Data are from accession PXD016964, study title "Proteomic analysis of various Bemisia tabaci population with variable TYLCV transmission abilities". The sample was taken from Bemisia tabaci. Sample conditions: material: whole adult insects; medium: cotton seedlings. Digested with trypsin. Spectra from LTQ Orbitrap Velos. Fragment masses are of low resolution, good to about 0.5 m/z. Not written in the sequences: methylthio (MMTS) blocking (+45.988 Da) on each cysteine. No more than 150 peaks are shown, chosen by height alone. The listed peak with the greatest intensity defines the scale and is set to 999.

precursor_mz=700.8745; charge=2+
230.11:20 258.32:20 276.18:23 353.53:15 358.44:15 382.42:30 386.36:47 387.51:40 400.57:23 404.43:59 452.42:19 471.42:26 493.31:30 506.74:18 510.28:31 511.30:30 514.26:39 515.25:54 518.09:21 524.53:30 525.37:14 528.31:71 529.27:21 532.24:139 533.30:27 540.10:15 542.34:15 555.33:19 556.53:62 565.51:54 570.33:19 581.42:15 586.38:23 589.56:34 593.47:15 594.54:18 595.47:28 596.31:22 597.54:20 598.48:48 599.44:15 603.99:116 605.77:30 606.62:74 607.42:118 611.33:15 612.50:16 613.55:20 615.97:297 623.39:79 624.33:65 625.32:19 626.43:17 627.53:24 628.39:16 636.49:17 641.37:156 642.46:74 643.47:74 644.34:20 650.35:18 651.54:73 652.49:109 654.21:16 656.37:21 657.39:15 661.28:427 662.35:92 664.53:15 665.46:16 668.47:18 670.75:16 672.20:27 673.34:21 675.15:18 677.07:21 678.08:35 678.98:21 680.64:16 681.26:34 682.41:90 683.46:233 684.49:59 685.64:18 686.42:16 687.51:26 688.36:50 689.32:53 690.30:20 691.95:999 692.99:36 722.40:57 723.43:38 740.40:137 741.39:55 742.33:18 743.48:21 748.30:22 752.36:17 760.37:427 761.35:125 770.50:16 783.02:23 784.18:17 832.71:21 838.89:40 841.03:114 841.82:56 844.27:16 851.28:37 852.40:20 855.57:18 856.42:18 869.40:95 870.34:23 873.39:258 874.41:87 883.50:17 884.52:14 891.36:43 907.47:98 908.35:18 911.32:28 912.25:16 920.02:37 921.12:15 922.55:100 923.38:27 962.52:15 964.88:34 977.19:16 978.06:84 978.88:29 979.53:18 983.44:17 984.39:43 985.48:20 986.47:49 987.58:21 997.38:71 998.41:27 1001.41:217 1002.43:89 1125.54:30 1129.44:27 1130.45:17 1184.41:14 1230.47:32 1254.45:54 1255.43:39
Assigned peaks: 276.18 -> y2+, 510.28 -> b5-H2O+, 514.26 -> y4-H2O+, 515.25 -> y4-NH3+, 528.31 -> b5+, 529.27 -> b5+ iso1, 532.24 -> y4+, 533.30 -> y4+ iso1, 615.97 -> y10++, 623.39 -> b6-H2O+, 641.37 -> b6+, 642.46 -> b6+ iso1, 661.28 -> y5+, 662.35 -> y5+ iso1, 691.95 -> p-H2O++, 722.40 -> b7-H2O+, 740.40 -> b7+, 741.39 -> b7+ iso1, 760.37 -> y6+, 761.35 -> y6+ iso1, 869.40 -> b8+, 870.34 -> b8+ iso1, 873.39 -> y7+, 874.41 -> y7+ iso1, 1001.41 -> y8+, 1002.43 -> y8+ iso1, 1125.54 -> b10+
Likeliest peptide: VATQQIVEQQEK
Confidence: confident
Runners-up: none
Modifications: none
Molecular formula: C59H101N17O22
Precursor error: +2.7 ppm
Share of listed intensity explained: 50%
Backbone bonds with an ion: 7 of 11
Protein: non-specific serine/threonine protein kinase (BEMITA_LOCUS3582, A0A9P0G4C6)
Residues: 4871-4882
Measured neutral mass: 1399.734 Da